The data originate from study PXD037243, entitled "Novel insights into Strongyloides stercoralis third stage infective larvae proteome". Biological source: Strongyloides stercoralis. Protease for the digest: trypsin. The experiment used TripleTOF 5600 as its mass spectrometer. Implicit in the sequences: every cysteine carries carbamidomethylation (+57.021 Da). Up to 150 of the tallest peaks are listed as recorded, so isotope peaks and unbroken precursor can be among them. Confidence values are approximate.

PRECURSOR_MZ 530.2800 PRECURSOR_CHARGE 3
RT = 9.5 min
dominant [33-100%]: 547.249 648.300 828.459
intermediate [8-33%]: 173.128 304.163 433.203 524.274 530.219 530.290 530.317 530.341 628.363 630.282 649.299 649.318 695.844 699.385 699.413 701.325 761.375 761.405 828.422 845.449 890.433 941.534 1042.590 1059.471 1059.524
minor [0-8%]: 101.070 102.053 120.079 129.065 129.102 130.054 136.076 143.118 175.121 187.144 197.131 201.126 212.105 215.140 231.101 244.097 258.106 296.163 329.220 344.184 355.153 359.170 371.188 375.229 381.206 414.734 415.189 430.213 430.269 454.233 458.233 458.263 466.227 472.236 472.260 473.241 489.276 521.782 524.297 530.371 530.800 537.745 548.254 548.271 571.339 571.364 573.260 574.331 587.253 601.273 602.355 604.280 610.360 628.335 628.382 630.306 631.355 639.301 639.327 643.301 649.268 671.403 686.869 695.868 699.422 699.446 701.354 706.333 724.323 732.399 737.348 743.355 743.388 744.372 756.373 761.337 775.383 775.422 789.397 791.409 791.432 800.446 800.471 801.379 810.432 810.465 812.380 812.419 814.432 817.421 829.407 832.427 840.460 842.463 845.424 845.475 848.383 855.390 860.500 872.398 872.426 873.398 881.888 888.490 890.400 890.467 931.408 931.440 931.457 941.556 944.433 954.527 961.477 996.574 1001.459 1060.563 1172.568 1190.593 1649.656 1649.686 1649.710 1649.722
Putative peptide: KVTEIGAELTNEER - almost certain, 99%
Mods: none; Mass error: +4.9 ppm; Matched intensity: 47%; Observed mass: 1587.818 Da; Stretches of unproven order: K1-T3
Fragment matches: 175.12 -> y1 | 304.16 -> y2 | 433.20 -> y3 | 547.25 -> y4 | 648.30 -> y5 | 761.38 -> y6 | 890.43 -> y7 | 961.48 -> y8 | 329.22 -> b3 | 458.26 -> b4 | 571.34 -> b5 | 628.36 -> b6 | 699.41 -> b7 | 828.46 -> b8 | 414.73 -> b8^2 | 941.53 -> b9 | 1042.59 -> b10 | 415.19 -> y3-H2O | 630.28 -> y5-H2O | 872.43 -> y7-H2O | 873.40 -> y7-NH3 | 944.43 -> y8-NH3 | 472.24 -> y8-H2O^2 | 1001.46 -> y9-NH3 | 610.36 -> b6-H2O | 810.43 -> b8-H2O | 430.27 -> a4 | 524.27 -> prec-H2O^3 | 101.07 -> GA-CO internal | 129.07 -> GA internal | 173.13 -> VT-CO internal | 187.14 -> LT-CO internal | 197.13 -> LT-H2O internal | 201.13 -> VT internal | 215.14 -> LT internal | 231.10 -> TE internal | 344.18 -> TEI internal | 548.25 -> y4 iso1 | 649.30 -> y5 iso1